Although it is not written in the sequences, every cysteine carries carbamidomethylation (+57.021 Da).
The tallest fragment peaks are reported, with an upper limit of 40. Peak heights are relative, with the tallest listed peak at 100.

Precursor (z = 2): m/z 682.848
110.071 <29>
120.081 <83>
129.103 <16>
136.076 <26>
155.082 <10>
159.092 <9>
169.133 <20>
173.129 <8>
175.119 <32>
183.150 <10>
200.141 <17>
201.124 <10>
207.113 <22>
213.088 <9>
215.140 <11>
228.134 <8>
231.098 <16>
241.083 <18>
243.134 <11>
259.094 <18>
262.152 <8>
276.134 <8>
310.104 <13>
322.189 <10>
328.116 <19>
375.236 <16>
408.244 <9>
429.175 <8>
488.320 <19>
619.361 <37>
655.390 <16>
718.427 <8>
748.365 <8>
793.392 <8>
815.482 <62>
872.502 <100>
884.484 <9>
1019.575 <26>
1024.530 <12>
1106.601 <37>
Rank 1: EESFGPVMIISR
Confidence: 99%
PTMs: none
Molecular formula: C60H97N15O19S
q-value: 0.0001
Protein match: Cytosolic 10-formyltetrahydrofolate dehydrogenase (ALDH1L1, O75891)
Species: Homo sapiens
Fragment ions: immonium F (120.081), int GP (155.082), int IS-CO (173.129), y(1) (175.119), int IS (201.124), a(2) (231.098), b(2)-H2O (241.083), b(2) (259.094), y(2) (262.152), b(3)-H2O (328.116), y(3) (375.236), y(7)(2+) (408.244), y(4) (488.320), y(5) (619.361), y(6) (718.427), y(7) (815.482), y(8) (872.502), y(9) (1019.575), y(10) (1106.601)

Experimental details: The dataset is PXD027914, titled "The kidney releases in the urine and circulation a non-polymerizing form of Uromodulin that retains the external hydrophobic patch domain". Material from Homo sapiens was analysed. Sample conditions: material: urine; method: Orbitrap Exploris 480, FAIMS 3 compensation voltages, 180 min gradient. Digestion enzyme: trypsin. The fragmentation method was HCD.